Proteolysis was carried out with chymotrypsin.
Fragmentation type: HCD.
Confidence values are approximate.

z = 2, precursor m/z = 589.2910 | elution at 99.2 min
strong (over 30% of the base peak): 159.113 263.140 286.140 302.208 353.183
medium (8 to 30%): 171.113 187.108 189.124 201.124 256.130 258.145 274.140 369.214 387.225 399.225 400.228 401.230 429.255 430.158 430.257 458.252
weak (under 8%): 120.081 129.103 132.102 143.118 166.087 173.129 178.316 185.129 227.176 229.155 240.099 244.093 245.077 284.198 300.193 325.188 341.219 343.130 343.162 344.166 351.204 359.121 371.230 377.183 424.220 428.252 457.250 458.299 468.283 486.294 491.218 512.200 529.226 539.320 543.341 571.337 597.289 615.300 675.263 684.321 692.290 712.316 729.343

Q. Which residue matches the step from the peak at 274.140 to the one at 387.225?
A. The gap equals 113.085 and corresponds to leucine or isoleucine (L/I), which has a residue mass of 113.084.

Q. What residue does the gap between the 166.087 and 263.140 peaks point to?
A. For a gap of 97.053, the match is proline (P), with residue mass 97.053.

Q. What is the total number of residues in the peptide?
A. It has 11 residues.

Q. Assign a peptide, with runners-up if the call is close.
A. SVSLVADENPF, probability 99%

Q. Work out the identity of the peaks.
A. 120.081 imm. F, 159.113 a2, 166.087 y1, 187.108 b2, 256.130 b3-H2O, 263.140 y2, 274.140 b3, 284.198 int LVA, 286.140 int VAD, 300.193 int VSL, 359.121 int DEN, 369.214 b4-H2O, 371.230 int SLVA, 377.183 y3, 387.225 b4, 399.225 int LVAD, 430.158 int ADEN, 458.299 a5, 468.283 b5-H2O, 486.294 b5, 539.320 b6-H2O, 675.263 y6-NH3, 692.290 y6